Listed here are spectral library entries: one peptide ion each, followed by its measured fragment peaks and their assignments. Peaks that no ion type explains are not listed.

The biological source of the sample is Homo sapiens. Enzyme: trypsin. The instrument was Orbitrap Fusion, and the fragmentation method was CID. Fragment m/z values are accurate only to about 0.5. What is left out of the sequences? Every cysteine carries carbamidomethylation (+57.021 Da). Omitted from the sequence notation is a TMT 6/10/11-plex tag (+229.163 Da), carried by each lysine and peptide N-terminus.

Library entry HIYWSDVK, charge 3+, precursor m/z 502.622
159.14	5	Imm-W
322.48	9	b3(2+)
339.49	9	y4(2+)
367.20	3	b1
376.29	67	y1
377.34	8	y1 M+1
415.38	58	b4(2+)
423.72	14	y5-NH3(2+) or y5-H2O(2+)
432.39	31	y5(2+)
449.93	14	b5-H2O(2+)
458.86	44	b5(2+)
475.36	39	y2
476.55	4	y2 M+1
480.42	20	b2
481.36	6	b2 M+1
496.66	11	p-H2O(3+)
516.54	100	b6(2+)
565.94	37	b7(2+)
572.42	3	y3-H2O
590.32	30	y3
591.38	8	y3 M+1
643.35	42	b3
644.41	7	b3 M+1
677.29	34	y4
678.38	9	y4 M+1
Certainty: 0.99

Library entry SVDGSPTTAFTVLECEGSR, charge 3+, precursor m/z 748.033
319.26	4	y3
448.29	5	y4
514.52	18	b9-H2O(2+)
597.16	12	b10(2+)
608.34	15	y5
638.71	39	b11-H2O(2+)
675.44	11	b5
688.35	100	b12-H2O(2+)
697.19	9	b12(2+)
719.36	6	y6-H2O
727.08	81	y13-H2O(2+)
736.32	23	y13(2+)
850.26	20	y7
Certainty: 0.99

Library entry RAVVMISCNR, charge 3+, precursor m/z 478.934
175.16	7	y1
393.96	42	b5(2+)
440.68	17	y7(2+)
450.39	34	b6(2+)
473.25	100	p-H2O(3+)
493.84	15	b7(2+)
536.24	48	y4
539.31	20	b3-NH3
540.29	5	b3-NH3 M+1
631.29	35	b9(2+) or y5-H2O
638.44	36	b4-NH3
649.23	27	y5
650.22	8	y5 M+1
Certainty: 0.99